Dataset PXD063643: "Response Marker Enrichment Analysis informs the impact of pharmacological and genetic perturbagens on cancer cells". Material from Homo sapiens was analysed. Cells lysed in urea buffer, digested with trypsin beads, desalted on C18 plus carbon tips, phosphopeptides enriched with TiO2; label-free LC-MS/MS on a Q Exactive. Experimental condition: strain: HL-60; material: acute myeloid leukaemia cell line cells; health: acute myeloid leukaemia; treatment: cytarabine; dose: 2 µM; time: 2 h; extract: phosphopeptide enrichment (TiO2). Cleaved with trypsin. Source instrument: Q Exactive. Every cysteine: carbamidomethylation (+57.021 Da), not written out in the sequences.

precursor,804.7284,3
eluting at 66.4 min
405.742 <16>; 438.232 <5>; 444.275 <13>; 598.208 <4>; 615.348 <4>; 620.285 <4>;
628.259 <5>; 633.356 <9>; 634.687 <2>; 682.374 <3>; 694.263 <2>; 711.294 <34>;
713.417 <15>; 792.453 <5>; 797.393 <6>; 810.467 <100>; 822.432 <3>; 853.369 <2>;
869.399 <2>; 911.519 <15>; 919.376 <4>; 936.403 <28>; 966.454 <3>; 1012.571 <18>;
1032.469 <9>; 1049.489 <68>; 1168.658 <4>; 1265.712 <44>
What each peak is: 444.275 is y4, 713.417 is y7, 810.467 is y8, 405.742 is y8++, 911.519 is y9, 1012.571 is y10, 1168.658 is y12, 1265.712 is y13, 633.356 is y13++, 792.453 is y8-H2O, 598.208 is b5-H3PO4, 711.294 is b6-H3PO4, 936.403 is b8-H3PO4, 1049.489 is b9-H3PO4, 628.259 is internal PPCCL
Candidate: T(+79.97)PPCCLPQIPGVTTPPTAPLSK
Match confidence: 0.90
Modified residues: phosphorylation on T1 | Monoisotopic mass: 2411.1630 Da | Error: +0.2 ppm | Bond coverage: 7 of 21 | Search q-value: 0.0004 | Organism: Homo sapiens | Measured neutral mass: 2411.163 Da | Residues whose order the peaks leave open: T1-I9, G11-V12, P16-A18, P19-K22